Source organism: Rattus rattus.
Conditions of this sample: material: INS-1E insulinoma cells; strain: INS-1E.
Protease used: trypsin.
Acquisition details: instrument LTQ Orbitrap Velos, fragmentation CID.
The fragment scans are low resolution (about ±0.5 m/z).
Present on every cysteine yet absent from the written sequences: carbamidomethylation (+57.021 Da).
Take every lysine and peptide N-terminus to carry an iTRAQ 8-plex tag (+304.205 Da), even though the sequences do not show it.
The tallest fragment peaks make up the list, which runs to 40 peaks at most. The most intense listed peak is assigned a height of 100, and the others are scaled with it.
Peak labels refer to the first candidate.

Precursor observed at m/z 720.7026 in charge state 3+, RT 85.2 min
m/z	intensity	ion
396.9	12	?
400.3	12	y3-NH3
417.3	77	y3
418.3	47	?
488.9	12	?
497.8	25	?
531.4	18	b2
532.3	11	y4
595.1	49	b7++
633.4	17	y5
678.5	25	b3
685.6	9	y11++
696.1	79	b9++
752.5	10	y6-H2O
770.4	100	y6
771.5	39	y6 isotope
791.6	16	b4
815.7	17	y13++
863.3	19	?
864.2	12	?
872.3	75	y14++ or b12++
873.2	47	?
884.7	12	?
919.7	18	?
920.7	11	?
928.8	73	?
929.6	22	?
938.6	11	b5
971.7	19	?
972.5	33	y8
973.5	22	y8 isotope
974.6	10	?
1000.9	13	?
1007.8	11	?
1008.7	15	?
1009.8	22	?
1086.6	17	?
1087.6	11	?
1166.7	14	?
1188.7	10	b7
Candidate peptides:
* ILFIFIDSDHTDNQR plus a sodium ion in place of a proton (+21.982 Da), site not determined (very likely)
Protein: Protein disulfide-isomerase (P4hb, P04785)
Position in protein: 288-302